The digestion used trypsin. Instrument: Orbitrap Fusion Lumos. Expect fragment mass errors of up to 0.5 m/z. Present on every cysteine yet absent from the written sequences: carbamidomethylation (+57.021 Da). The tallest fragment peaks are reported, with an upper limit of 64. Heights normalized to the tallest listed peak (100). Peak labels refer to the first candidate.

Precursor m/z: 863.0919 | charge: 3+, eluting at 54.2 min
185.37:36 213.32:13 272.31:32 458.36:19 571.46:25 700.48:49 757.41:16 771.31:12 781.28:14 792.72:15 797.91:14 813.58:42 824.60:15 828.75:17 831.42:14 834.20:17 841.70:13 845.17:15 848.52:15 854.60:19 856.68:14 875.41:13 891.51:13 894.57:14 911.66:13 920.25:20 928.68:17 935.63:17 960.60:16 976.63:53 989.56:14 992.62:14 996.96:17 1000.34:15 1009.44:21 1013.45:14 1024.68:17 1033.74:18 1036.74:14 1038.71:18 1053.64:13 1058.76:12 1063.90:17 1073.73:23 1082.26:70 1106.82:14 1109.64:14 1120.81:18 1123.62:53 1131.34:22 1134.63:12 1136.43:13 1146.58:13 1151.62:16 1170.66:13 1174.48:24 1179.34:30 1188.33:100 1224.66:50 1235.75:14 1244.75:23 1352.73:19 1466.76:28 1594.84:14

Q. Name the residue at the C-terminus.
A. Arginine (R)

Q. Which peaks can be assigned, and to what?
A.
y2 +PR 272.31
y4 +GE 458.36
y5 +I 571.46
y6 +E 700.48
y7 +I 813.58
y8 +Y 976.63
y9 +F 1123.62
y10 +T 1224.66
y11 +K 1352.73
y12 +N 1466.76
y19++ 1188.33
y19+++ 792.72
y20++ +I 1244.75
b2 +VI 213.32
b16++ 1009.44
y19-H2O++ 1179.34
a2 185.37
b10 or y20-H2O++ 1235.75
y13 or b13-NH3 1594.84

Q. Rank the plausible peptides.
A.
- VIDDEEYEKNKTFYIEIGEPR (99%)